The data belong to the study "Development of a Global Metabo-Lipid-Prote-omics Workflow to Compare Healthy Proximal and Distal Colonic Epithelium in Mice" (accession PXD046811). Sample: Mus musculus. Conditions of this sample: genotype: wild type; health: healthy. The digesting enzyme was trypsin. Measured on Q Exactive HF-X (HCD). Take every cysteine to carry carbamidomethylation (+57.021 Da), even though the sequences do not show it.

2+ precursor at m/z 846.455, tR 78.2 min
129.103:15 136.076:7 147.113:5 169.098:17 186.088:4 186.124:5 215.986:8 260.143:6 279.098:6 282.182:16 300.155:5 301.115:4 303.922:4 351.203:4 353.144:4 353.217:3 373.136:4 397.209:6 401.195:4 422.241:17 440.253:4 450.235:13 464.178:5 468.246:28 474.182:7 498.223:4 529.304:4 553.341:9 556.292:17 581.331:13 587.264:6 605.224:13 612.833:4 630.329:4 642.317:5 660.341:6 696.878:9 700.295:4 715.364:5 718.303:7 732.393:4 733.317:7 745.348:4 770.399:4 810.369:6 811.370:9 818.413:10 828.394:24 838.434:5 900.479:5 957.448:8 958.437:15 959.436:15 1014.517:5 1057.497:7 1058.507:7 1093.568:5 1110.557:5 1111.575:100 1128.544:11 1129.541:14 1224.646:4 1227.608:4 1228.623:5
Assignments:
* 147.113 = y1
* 732.393 = y8
* 900.479 = y10
* 1014.517 = y12
* 1111.575 = y13
* 556.292 = y13(2+)
* 612.833 = y14(2+)
* 696.878 = y16(2+)
* 300.155 = b3
* 397.209 = b4
* 468.246 = b5
* 581.331 = b6
* 129.103 = y1-18
* 715.364 = y8-17
* 1093.568 = y13-18
* 450.235 = b5-18
* 440.253 = a5
* 186.088 = internal AGG
* 282.182 = internal LPA
Likeliest peptide: ADLPALPGGPAGGTGELAK
Estimated confidence: 90%
Also possible: -
Modified residues: none
Theoretical neutral mass: 1690.8890 Da
Share of listed intensity explained: 44%
Neutral mass: 1690.895 Da
Peptide ends: one end was not made by the enzyme
Residues the ladder does not order: A1-L3, P10-A11, G12-A18